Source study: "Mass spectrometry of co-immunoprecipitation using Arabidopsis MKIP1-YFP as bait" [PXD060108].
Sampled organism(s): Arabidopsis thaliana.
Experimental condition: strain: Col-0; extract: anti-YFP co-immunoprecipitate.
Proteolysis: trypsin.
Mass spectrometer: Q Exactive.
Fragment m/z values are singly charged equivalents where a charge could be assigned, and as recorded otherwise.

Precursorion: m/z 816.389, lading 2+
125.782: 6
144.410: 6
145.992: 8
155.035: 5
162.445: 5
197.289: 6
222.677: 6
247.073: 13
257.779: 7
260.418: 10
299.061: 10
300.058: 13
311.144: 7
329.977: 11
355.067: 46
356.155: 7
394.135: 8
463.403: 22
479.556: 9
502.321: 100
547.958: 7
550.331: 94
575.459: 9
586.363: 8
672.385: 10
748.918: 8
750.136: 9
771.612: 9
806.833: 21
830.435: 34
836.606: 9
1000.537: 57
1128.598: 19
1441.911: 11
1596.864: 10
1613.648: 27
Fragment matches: y6 = 586.36 | y8 = 830.44 | y10 = 1000.54 | y11 = 1128.60 | b2 = 247.07
Putative IDs:
#1 DMAGEQGIDELGAVAR (90%)
Modified residues: none | Backbone bonds with an ion: 5 of 15 | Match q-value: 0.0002 | Order not shown by the fragments: D1-M2, A3-E5, G7-I8, D9-E10, L11-R16